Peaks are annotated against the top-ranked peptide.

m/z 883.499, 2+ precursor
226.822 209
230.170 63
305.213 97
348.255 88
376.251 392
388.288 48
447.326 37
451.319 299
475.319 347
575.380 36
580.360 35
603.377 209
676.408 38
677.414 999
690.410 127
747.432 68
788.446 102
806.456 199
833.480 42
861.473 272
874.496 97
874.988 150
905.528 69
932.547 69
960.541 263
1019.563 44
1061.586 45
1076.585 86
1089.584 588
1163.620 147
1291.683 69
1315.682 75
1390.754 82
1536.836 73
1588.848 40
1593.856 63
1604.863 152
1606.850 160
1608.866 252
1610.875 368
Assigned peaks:
* 451.319 = y(1) +K[TMTpro]
* 580.360 = y(2) +E
* 677.414 = y(3) +P
* 806.456 = y(4) +E
* 905.528 = y(5) +V
* 1019.563 = y(6) +N
* 1076.585 = y(7) +G
* 1163.620 = y(8) +S
* 1291.683 = y(9) +Q
* 1390.754 = y(10) +V
* 376.251 = b(1) +[TMTpro]-A
* 475.319 = b(2) +V
* 603.377 = b(3) +Q
* 690.410 = b(4) +S
* 747.432 = b(5) +G
* 861.473 = b(6) +N
* 960.541 = b(7) +V
* 1089.584 = b(8) +E
* 1315.682 = b(10) +PE
* 788.446 = y(4)-H2O
* 348.255 = a(1)
* 447.326 = a(2)
* 575.380 = a(3)
* 833.480 = a(6)
* 932.547 = a(7)
* 1061.586 = a(8)
* 874.496 = parent-H2O²⁺
* 874.988 = parent-NH3²⁺
* 305.213 = whole tag
Best match: [TMTpro]-AVQSGNVEPEK[TMTpro] [0.99]
Formula: C64[13C]14H130N16[15N]4O25 | Calculated monoisotopic mass: 1764.9867 Da | Cleavages seen: 10 of 10 | Measured neutral mass: 1764.983 Da | Order taken from the database: none

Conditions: Protein cleavage by trypsin. The experiment used Orbitrap Fusion Lumos as its mass spectrometer.